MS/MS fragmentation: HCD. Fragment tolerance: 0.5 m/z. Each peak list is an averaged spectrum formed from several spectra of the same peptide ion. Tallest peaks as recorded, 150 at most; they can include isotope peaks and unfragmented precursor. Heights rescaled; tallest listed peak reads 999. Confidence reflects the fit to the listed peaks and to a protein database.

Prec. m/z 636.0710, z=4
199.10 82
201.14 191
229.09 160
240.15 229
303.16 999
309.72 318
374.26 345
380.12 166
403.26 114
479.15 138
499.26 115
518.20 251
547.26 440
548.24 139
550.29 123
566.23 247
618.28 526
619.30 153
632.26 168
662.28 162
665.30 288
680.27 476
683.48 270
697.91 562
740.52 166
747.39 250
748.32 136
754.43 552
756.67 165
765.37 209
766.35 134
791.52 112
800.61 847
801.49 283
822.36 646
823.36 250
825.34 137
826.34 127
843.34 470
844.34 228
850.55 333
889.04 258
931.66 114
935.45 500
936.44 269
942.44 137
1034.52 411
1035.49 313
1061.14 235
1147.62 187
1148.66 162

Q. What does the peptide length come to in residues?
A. Length: 22 residues.

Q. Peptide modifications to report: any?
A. No, none to report.

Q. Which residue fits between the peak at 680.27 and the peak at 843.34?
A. With a residue mass of 163.06, tyrosine (Y) matches the gap of 163.07.

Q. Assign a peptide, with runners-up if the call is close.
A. KEYGDSYVSVEHLVLGFAEDKR
Confidence: 99%

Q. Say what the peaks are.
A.
303.16	y2
800.61	y14²⁺
822.36	y7
697.91	b12²⁺
754.43	b13²⁺
618.28	y5
935.45	y8
680.27	b6
843.34	b7
547.26	y4
1034.52	y9
309.72	y5²⁺
1035.49	y9 13C
936.44	y8 13C
889.04	b16²⁺
747.39	y6-H2O or b20³⁺
823.36	y7 13C
1061.14	y19²⁺
844.34	b7 13C
765.37	y6
1147.62	y10
1148.66	y10 13C
662.28	b6-H2O
619.30	y5 13C
548.24	y4 13C
825.34	b7-H2O
942.44	b8
766.35	y6 13C
931.66	y16²⁺
791.52	y14-H2O²⁺

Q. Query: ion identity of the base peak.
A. The signal at m/z 303.16 is annotated y2: the last 2 residues (KR), charge 1+.